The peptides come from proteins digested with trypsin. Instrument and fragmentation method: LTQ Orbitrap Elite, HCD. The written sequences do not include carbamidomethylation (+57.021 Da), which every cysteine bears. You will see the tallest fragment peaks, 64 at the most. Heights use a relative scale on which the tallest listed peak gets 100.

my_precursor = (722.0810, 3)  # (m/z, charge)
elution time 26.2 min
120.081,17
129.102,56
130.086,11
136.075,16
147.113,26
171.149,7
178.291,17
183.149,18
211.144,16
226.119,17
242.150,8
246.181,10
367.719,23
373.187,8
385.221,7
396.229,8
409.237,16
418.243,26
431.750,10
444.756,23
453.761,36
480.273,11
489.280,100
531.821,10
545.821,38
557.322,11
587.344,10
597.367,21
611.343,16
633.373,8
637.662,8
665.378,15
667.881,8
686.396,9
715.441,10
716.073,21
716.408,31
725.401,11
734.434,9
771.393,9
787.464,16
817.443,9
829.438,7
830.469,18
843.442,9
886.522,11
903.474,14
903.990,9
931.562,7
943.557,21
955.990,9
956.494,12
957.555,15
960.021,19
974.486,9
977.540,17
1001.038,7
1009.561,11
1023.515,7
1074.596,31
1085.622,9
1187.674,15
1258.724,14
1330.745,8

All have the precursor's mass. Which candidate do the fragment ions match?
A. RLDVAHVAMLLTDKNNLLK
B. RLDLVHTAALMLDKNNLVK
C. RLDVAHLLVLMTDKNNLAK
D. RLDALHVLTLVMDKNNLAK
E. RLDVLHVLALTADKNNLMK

The answer is B.

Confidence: 0.99
Fragment ions:
ion	m/z
y1 +K	147.113
y2 +V	246.181
y5 +NNL	587.344
y6 +K	715.441
y7 +D	830.469
y8 +L	943.557
y9 +M	1074.596
y10 +L	1187.674
y11 +A	1258.724
y12++ +A	665.378
b3 +RLD	385.221
b5 +LV	597.367
b6 +H	734.434
b6++	367.719
b7++ +T	418.243
b8++ +A	453.761
b9 +A	977.540
b9++	489.280
b10++ +L	545.821
b11++ +M	611.343
b12++ +L	667.881
b13++ +D	725.401
b16++ +KNN	903.474
b17++ +L	960.021
b18++ +V	1009.561
y1-H2O	129.102
y1-NH3	130.086
b7-H2O++	409.237
b8-H2O++	444.756
b9-H2O++	480.273
b18-NH3++	1001.038
parent-H2O+++	716.073
parent-NH3+++	716.408